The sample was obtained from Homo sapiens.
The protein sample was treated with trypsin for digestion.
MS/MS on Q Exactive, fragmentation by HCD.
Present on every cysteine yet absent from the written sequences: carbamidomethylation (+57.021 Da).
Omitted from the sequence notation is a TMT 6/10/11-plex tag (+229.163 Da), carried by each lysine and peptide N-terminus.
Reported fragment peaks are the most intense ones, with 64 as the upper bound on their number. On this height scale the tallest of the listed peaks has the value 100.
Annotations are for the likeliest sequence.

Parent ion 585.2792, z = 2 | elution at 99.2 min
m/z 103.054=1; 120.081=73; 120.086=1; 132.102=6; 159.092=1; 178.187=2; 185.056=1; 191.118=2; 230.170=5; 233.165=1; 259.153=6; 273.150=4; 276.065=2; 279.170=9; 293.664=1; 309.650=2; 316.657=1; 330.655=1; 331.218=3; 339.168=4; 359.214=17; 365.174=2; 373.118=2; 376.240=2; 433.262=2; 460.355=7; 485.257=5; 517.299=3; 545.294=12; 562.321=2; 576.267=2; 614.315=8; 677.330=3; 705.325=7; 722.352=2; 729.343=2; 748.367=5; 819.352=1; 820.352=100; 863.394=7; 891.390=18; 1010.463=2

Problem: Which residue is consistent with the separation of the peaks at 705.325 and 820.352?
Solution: Measured gap 115.027 versus residue mass 115.027: a match to aspartate (D).

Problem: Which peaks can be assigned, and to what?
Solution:
mz,ion
120.081,Imm-F
132.102,y1
159.092,Imm-W
230.170,intact tag
276.065,internal CD
279.170,y2
331.218,a1
359.214,b1
517.299,a2
545.294,b2
677.330,a3
705.325,b3
820.352,b4
863.394,a5
891.390,b5

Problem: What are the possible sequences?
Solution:
#1 EWCDAFL (almost certain, 98%)

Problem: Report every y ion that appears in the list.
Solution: y1 and y2.

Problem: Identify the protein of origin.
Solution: Barrier-to-autointegration factor (BANF1, O75531), residues 83 to 89.